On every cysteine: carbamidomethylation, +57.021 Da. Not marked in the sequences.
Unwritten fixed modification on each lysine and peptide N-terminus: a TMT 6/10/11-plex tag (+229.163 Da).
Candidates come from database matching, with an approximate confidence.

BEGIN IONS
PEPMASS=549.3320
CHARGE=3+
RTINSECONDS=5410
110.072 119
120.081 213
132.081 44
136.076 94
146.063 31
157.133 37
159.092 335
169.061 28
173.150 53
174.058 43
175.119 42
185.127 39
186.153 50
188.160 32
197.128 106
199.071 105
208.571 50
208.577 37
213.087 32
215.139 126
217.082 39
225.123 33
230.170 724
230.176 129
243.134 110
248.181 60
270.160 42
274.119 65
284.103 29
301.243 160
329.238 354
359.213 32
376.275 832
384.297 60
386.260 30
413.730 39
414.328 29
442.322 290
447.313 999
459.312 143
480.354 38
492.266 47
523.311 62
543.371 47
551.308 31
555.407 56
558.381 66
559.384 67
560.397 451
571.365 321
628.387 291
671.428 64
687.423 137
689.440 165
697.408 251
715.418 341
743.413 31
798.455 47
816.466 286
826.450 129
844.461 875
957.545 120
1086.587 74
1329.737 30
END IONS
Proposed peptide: VLEGSELELAK [99%]
PTMs: only the fixed ones; Formula: C68[13C]8H130N14[15N]2O23; Error: +2.3 ppm; Intensity explained: 76%; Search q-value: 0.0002; Stretches of unproven order: none
Peak annotations: y(1) 376.275, y(2) 447.313, y(3) 560.397, y(4) 689.440, y(8)+++ 359.213, b(1) 329.238, b(2) 442.322, b(3) 571.365, b(4) 628.387, b(5) 715.418, b(6) 844.461, b(7) 957.545, b(8) 1086.587, y(4)-H2O 671.428, b(5)-H2O 697.408, b(6)-H2O 826.450, a(1) 301.243, a(2) 414.328, a(3) 543.371, a(5) 687.423, a(6) 816.466, int LA-CO 157.133, int LA 185.127, int SE-H2O 199.071, int LE-CO 215.139, int SE 217.082, int LE-H2O 225.123, int LE 243.134, cleaved tag 230.170

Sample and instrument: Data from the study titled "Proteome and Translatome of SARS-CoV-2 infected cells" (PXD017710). Material from Homo sapiens was analysed. Conditions of this sample: run type: fraction series; material: cells; fraction: 4. Protein digestion was performed with trypsin. The spectra come from Q Exactive HF, and fragmentation was by HCD.